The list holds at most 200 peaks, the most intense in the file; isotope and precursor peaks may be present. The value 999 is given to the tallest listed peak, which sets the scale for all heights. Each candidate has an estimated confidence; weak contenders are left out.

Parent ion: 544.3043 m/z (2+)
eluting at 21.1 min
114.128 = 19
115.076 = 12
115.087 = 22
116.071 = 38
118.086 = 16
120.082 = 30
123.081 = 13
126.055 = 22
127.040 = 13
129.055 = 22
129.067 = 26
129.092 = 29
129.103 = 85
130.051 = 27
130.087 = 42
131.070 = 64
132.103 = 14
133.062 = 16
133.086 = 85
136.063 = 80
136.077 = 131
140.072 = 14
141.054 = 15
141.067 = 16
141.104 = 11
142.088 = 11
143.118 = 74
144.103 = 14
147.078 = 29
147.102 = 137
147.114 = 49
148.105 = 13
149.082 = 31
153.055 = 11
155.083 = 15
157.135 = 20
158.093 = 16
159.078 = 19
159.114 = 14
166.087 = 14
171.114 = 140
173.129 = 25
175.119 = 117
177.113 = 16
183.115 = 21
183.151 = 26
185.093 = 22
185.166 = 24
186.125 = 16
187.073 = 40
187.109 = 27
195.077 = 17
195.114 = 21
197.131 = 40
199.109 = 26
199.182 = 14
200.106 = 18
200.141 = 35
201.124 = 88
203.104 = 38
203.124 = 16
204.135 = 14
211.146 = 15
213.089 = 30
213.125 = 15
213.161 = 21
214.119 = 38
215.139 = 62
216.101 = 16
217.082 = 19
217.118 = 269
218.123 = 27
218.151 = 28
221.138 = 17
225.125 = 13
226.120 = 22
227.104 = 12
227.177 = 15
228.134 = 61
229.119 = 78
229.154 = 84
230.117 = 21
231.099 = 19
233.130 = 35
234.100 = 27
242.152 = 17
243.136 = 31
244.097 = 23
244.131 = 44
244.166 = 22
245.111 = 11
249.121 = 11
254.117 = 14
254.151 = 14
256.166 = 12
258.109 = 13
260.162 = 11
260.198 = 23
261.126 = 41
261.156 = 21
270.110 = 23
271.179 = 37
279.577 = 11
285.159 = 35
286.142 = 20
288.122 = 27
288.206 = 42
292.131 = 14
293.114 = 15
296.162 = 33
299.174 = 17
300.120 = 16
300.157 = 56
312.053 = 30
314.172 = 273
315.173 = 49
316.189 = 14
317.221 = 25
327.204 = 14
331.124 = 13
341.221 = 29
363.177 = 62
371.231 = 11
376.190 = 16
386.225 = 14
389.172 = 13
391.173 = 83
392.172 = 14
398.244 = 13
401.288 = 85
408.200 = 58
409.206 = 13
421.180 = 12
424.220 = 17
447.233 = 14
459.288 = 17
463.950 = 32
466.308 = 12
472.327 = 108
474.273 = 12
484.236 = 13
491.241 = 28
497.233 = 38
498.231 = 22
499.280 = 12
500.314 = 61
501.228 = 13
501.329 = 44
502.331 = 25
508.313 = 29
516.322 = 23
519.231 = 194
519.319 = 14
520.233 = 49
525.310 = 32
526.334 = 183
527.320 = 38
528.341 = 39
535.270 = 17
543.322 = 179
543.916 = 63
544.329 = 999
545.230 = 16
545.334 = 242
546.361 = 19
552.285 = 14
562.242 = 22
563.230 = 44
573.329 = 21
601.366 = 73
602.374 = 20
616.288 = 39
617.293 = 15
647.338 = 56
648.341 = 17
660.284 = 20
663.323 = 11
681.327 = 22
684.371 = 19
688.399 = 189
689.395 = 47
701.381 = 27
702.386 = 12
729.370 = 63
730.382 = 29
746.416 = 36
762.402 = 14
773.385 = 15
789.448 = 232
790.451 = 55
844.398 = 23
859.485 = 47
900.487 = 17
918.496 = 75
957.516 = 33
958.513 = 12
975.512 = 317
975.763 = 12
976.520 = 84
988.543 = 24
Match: VELVTNDGLK
Reliability: 90%
Modifications: none
Error: +1.8 ppm
Explained intensity: 7%
Bonds covered: 7 of 9
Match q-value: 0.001
Measured neutral mass: 1086.594 Da
Order taken from the database: T5-D7
Peaks accounted for:
a2 201.12
y1-18 129.10
b2 229.12
y7-17 729.37
y6 647.34
y1 147.11
y8 859.49
y1-17 130.09
y7 746.42
y3 317.22
y9 988.54
y2 260.20
y6 13C 648.34
Probably co-isolated: LGETSEAILR (2+), giving b2 171.11, y1 175.12, y2 288.21, b3 300.16, y3 401.29, y4 472.33, y5 601.37, y6 688.40, y7 789.45, y8 918.50, y9 975.51

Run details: Protease: trypsin. Run on Orbitrap Exploris 240, fragmented with HCD.